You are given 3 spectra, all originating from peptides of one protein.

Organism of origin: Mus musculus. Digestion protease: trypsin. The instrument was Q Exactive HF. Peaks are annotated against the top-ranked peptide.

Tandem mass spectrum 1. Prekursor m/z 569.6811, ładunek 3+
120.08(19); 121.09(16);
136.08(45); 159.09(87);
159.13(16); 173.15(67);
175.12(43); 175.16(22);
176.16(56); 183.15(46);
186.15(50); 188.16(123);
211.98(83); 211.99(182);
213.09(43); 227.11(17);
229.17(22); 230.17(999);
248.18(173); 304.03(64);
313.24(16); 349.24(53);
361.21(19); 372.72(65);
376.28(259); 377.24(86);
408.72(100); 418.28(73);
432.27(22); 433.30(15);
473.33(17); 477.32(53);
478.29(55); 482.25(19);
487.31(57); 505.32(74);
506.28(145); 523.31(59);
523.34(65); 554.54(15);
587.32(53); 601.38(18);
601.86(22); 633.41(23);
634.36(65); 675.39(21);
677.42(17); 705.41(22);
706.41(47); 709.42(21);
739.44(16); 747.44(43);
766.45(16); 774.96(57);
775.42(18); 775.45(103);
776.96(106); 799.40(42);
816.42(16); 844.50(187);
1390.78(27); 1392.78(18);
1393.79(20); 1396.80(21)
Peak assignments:
y1 +K(+229.16)	376.28
y2 +E	505.32
y3 +E	634.36
y4 +L	747.44
y5 +P	844.50
y6 2+ +K(+229.16)	601.38
b1 +(+229.16)-F	377.24
b2 +E	506.28
b3 2+ +K(+229.16)	432.27
b6 2+ +PLE	601.86
y2-H2O	487.31
a1	349.24
a2	478.29
imm F	120.08
whole tag	230.17
Matches:
1) (+229.16)-FEK(+229.16)PLEEK(+229.16) (confident)

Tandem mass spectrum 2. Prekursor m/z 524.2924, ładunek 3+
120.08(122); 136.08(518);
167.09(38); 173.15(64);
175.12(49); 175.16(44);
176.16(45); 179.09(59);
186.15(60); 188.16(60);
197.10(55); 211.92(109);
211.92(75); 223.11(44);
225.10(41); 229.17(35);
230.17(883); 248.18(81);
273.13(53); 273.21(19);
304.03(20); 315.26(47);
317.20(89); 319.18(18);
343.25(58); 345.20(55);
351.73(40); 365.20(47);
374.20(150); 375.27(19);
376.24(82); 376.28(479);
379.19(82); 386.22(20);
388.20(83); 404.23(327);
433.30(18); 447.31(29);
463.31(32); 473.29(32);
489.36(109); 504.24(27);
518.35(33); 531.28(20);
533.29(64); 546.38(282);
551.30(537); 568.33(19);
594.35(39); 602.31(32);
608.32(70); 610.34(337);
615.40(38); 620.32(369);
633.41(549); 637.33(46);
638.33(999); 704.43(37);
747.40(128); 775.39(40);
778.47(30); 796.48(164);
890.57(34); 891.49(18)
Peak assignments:
y1 +K(+229.16)	376.28
y2 +L	489.36
y3 +G	546.38
y4 +S	633.41
y5 +Y	796.48
b1 +(+229.16)-S	317.20
b2 +S	404.23
b3 +F	551.30
b4 +S	638.33
b5 +H	775.39
b5 2+	388.20
y4-H2O	615.40
y5-H2O	778.47
b2-H2O	386.22
b3-H2O	533.29
b4-H2O	620.32
b5-H2O 2+	379.19
b7-H2O 2+	504.24
a2	376.24
a4	610.34
a5	747.40
internal SH-CO	197.10
internal SH	225.10
imm F	120.08
imm Y	136.08
whole tag	230.17
Matches:
1) (+229.16)-SSFSHYSGLK(+229.16) (confident)

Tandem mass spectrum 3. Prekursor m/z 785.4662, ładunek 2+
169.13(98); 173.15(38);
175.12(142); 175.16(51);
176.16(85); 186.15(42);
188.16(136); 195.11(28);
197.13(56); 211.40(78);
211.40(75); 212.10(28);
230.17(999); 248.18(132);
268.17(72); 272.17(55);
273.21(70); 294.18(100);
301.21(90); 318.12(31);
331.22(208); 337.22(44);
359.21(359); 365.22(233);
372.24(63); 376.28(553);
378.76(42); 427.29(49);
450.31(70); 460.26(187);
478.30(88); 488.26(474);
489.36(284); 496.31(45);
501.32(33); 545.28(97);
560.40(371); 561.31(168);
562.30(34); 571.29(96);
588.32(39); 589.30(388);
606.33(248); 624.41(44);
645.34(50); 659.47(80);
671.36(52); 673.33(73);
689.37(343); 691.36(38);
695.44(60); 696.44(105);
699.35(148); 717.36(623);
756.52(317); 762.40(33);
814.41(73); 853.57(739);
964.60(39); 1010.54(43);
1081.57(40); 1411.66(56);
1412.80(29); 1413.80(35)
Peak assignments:
y1 +K(+229.16)	376.28
y2 +L	489.36
y3 +A	560.40
y4 +V	659.47
y5 +P	756.52
y5 2+	378.76
y6 +P	853.57
y6 2+	427.29
b1 +(+229.16)-E	359.21
b2 +E	488.26
b3 +T	589.30
b4 +Q	717.36
b5 +P	814.41
b7 +PV	1010.54
b8 +A	1081.57
y7-NH3	964.60
b3-H2O	571.29
b4-H2O	699.35
a1	331.22
a2	460.26
a3	561.31
a4	689.37
internal PV-CO	169.13
internal PP	195.11
internal PV	197.13
internal PVA	268.17
internal PPV	294.18
internal PPVA	365.22
internal PPVAL	478.30
whole tag	230.17
Matches:
1) (+229.16)-EETQPPVALK(+229.16) (confident)

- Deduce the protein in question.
  SERPINE1 mRNA-binding protein 1 (Serbp1, Q9CY58).

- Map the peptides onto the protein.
  EETQPPVALK (93-102), FEKPLEEK (138-145), SSFSHYSGLK (202-211).

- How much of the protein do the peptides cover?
  Covered residues: 28/407 (7%).